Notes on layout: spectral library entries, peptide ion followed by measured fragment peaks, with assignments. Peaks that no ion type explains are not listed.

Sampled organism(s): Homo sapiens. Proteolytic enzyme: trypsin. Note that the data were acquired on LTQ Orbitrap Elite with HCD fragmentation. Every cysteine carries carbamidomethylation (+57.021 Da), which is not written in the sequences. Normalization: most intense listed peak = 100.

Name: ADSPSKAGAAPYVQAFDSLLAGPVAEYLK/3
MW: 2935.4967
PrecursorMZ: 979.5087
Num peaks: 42
120.0806 51 imm F
129.1021 21 y1-H2O
136.0756 40 imm Y
147.1128 13 y1
187.0707 7 b2
191.1183 8 AF-CO internal
200.1031 8 QA internal
219.1121 8 AF internal
228.1348 12 VQ internal
233.1290 15 PY-CO internal
260.1962 7 y2
261.1230 16 PY internal
263.1022 7 FD internal
313.1873 10 PSK internal
360.1925 9 PYV internal
423.2584 17 y3
462.1939 13 QAFD internal
477.2401 7 b11++
488.2488 20 PYVQ internal
512.2786 11 PSKAGA internal
552.3026 13 y4
558.7635 12 b12++
560.2703 8 PVAEY internal
599.2956 6 b13-H2O++
608.3095 10 b13++
623.3373 25 y5
672.3275 11 b14++
707.8463 18 b15++
708.3527 23 b15++ isotope
785.3719 19 b9
819.4653 32 y7
839.4035 8 b10-NH3
856.4123 59 b10
873.4139 9 b18-H2O++
876.4842 100 y8
947.5170 63 y9
1060.5995 51 y10
1116.5369 23 b12
1173.6914 9 y11
1215.5879 32 b13
1343.6831 7 b14
1375.7212 9 y13
Match probability: 0.99

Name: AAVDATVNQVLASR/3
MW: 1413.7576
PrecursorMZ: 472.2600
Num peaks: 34
143.0811 22 b2
143.1174 4 AV-CO internal
158.0921 5 y1-NH3
159.0762 5 AS internal
171.1124 2 AV internal
173.1281 7 TV-CO internal
175.1187 15 y1
183.1129 3 TV-H2O internal
187.0717 5 DA internal
201.1227 2 TV internal
214.1173 5 VN internal
215.1013 12 VD internal
242.1496 6 b3
243.1074 8 NQ internal
245.1248 9 y2-NH3
262.1505 9 y2
270.1085 10 DAT-H2O internal
286.1400 10 AVD internal
288.1187 7 DAT internal
316.1627 4 y3-NH3
328.1956 4 y6-H2O++
333.1880 34 y3
342.1765 3 VNQ internal
357.1752 5 b4
387.1855 5 VDAT internal
446.2719 100 y4
511.2486 11 b6-H2O
545.3400 40 y5
610.3127 7 b7-H2O
656.3702 8 y6-NH3
673.4036 15 y6
770.4140 5 y7-NH3
787.4423 25 y7
886.5106 6 y8
Match probability: 0.99